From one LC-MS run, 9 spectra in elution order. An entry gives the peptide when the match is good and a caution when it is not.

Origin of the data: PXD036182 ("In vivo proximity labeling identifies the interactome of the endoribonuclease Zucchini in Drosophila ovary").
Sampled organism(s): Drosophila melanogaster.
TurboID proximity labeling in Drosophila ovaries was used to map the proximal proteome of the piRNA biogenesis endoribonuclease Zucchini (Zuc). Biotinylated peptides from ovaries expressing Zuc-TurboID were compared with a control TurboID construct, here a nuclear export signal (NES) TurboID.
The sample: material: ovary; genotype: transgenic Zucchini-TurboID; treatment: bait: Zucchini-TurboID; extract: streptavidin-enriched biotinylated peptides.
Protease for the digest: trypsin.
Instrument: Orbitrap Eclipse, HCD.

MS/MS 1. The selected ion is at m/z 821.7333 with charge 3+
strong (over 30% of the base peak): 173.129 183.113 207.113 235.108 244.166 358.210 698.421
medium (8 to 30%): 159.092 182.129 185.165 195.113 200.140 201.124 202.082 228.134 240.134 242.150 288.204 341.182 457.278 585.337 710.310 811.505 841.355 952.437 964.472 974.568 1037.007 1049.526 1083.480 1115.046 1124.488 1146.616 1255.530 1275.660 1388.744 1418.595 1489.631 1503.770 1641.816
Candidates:
1. AYMGIDTAHDLEGDYILQVNPK 0.99
Annotated peaks:
* 207.113 = a2
* 698.421 = y6
* 235.108 = b2
* 244.166 = y2
* 358.210 = y3
* 585.337 = y5
* 1115.046 = y20++
* 1049.526 = y19++
* 1146.616 = y10
* 811.505 = y7
* 200.140 = QV-CO internal
* 457.278 = y4
* 1489.631 = b14
* 341.182 = y3-NH3
* 974.568 = y8
* 1275.660 = y11
* 1503.770 = y13
* 242.150 = LQ internal
* 228.134 = QV internal
* 964.472 = y17++
* 1388.744 = y12

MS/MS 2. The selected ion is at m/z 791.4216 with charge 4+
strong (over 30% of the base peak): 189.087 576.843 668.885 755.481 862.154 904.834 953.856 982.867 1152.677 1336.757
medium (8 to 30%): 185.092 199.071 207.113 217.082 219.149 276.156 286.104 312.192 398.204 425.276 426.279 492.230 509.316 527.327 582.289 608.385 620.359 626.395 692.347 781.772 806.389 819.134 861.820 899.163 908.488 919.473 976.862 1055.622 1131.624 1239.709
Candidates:
1. DTSFEQLVLRETKGRGVDLVLNSLSEEK 0.90
Annotated peaks:
* 982.867 = y26+++
* 904.834 = y24+++
* 189.087 = a2
* 953.856 = y25+++
* 862.154 = y23+++ 13C
* 286.104 = b3-H2O
* 217.082 = b2
* 806.389 = y7
* 199.071 = b2-H2O
* 861.820 = y23+++
* 492.230 = y4
* 919.473 = y8
* 1131.624 = y10
* 692.347 = y6
* 276.156 = y2
* 819.134 = y22+++

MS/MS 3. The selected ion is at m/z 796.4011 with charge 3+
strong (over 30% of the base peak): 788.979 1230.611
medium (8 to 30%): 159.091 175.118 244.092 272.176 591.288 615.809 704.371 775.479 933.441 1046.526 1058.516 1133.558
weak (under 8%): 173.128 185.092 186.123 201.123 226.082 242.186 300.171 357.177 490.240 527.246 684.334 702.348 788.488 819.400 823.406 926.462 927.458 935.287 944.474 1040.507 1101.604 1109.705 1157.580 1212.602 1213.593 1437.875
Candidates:
1. WLTATELENVPSLNDITWER 0.99
Annotated peaks:
* 1230.611 = y10
* 615.809 = y10++
* 933.441 = y7
* 1133.558 = y9
* 704.371 = y5
* 591.288 = y4
* 272.176 = a2
* 1046.526 = y8
* 159.091 = W immonium
* 244.092 = EN internal
* 1058.516 = b9
* 175.118 = y1
* 1213.593 = y10-NH3
* 819.400 = y6
* 185.092 = PS internal
* 684.334 = b6-H2O
* 527.246 = PSLND internal
* 1212.602 = y10-H2O
* 944.474 = b8
* 490.240 = y3
* 173.128 = SL-CO internal
* 1157.580 = b10
* 201.123 = SL internal
* 702.348 = b6
* 300.171 = b2
* 226.082 = EN-H2O internal
* 927.458 = b8-H2O 13C
* 926.462 = b8-H2O
* 357.177 = LEN internal
* 1040.507 = b9-H2O

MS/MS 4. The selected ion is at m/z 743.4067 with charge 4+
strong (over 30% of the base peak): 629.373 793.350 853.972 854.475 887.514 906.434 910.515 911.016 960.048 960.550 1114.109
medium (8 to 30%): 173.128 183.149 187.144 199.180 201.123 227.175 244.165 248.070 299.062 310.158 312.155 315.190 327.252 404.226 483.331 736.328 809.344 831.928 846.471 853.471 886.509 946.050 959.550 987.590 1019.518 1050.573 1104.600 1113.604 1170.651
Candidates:
1. TIKPATSFLGGFGKKFASILIGMNTGADK 0.60
Annotated peaks:
* 793.350 = y8
* 906.434 = y9
* 187.144 = a2
* 846.471 = b8
* 1019.518 = y10
* 736.328 = y7
* 959.550 = b9

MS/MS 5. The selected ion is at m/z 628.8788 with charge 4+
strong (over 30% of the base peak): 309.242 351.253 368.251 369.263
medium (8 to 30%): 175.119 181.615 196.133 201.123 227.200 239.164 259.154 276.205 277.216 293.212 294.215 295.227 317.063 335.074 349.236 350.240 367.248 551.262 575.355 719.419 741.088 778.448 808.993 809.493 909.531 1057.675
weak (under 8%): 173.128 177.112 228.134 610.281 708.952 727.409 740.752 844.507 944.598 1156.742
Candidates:
1. QKVLVQEAAEFLVLKQIPAFIK 0.90
Annotated peaks:
* 575.355 = y5
* 809.493 = y14++ 13C
* 1057.675 = y9
* 808.993 = y14++
* 844.507 = y15++
* 1156.742 = y10
* 944.598 = y8
* 708.952 = y12++

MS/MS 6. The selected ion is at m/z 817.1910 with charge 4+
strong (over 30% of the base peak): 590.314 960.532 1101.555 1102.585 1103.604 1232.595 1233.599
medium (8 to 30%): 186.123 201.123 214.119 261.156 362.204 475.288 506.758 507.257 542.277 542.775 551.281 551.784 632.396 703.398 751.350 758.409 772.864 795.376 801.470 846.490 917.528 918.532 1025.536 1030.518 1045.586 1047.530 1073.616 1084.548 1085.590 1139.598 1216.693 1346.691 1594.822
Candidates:
1. NVVTSHSKDSMTSKYLLTTVINDVTLLTGK 0.60
Annotated peaks:
* 960.532 = y9
* 1073.616 = y10
* 186.123 = a2
* 1047.530 = b19++
* 846.490 = y8
* 632.396 = y6
* 201.123 = y4-NH3++
* 214.119 = b2

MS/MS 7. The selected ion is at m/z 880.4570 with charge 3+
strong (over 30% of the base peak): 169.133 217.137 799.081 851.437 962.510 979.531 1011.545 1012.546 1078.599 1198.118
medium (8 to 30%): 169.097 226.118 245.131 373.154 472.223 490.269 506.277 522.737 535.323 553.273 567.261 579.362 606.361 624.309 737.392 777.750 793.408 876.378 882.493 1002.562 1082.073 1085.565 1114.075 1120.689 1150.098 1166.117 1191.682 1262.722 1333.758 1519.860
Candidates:
1. LMPAGM(+15.99)VC(+57.02)MLSVAALVKNLATYNR 0.99
Annotated peaks:
* 799.081 = y22+++
* 979.531 = y8
* 851.437 = y7
* 217.137 = a2
* 962.510 = y17++
* 1198.118 = y22++
* 1078.599 = y9
* 1333.758 = y12
* 624.309 = y5
* 1519.860 = y14
* 1262.722 = y11
* 373.154 = PAGM(+15.99) internal
* 1191.682 = y10
* 1166.117 = y22-CH4SO++
* 1114.075 = y20++
* 169.097 = PA internal
* 226.118 = PAG internal
* 245.131 = b2
* 1082.073 = y20-CH4SO++
* 553.273 = y4
* 737.392 = y6
* 472.223 = PAGM(+15.99)V internal
* 876.378 = b8
* 490.269 = y8++
* 882.493 = y16++
* 1085.565 = y19++

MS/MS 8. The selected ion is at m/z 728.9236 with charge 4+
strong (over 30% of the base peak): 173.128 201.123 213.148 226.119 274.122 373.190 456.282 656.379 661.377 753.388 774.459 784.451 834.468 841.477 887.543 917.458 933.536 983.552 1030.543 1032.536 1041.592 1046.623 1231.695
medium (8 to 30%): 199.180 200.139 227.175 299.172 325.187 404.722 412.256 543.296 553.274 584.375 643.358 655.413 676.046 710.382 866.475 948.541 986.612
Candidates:
1. (-17.03)-QPLKLNAAKAC(+57.02)AIQVLSHVLLNFKPR 0.60
Annotated peaks:
* 887.543 = y7
* 774.459 = y6
* 661.377 = y5
* 983.552 = y17++
* 986.612 = y8
* 676.046 = b19+++

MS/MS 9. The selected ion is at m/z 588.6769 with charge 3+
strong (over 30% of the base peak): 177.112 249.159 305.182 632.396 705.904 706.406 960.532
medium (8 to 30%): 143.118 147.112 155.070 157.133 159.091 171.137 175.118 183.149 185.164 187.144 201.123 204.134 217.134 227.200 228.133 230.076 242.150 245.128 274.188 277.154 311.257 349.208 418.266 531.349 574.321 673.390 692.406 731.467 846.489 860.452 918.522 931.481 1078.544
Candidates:
1. YLLTTVINDVTLLTGK 0.99
Annotated peaks:
* 632.396 = y6
* 960.532 = y9
* 249.159 = a2
* 305.182 = y3
* 673.390 = b6-H2O
* 531.349 = y5
* 418.266 = y4
* 204.134 = y2
* 277.154 = b2
* 731.467 = y7
* 147.112 = y1
* 846.489 = y8
* 201.123 = y4-NH3++
* 228.133 = IN internal
* 230.076 = ND internal
* 918.522 = b8
* 574.321 = b5-H2O